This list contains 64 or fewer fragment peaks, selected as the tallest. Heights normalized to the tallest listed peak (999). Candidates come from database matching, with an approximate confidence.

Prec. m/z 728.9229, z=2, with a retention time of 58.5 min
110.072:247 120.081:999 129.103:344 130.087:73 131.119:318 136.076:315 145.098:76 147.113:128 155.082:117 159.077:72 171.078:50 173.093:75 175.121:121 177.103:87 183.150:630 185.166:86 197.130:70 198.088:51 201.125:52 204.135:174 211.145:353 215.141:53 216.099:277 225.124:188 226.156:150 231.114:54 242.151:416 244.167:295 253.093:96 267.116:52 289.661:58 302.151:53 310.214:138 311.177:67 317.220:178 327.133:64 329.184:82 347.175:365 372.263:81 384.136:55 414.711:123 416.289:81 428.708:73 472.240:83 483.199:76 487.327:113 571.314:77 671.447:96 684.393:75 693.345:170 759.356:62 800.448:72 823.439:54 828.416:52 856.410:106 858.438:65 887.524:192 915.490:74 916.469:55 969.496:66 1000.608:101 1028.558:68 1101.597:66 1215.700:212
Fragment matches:
m/z 129.10: y1-18
m/z 130.09: y1-17
m/z 147.11: y1
m/z 204.14: y2
m/z 225.12: b2-17
m/z 242.15: b2
m/z 317.22: y3
m/z 329.18: b3
m/z 416.29: y4
m/z 487.33: y5
m/z 671.45: y7
m/z 887.52: y9
m/z 1000.61: y10
m/z 1215.70: y12
Possible sequences: {"IQSQLSEALAVIGK": "confident, 99%"}
Modifications: none; Formula: C64H113N17O21; Monoisotopic mass: 1455.8297 Da; Precursor error: +1.1 ppm; Matched intensity: 25%; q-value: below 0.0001; Order not fixed by the main ion series: I1-Q2, S6-E7, A8-L9

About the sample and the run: Digested with trypsin. Acquired with HCD fragmentation.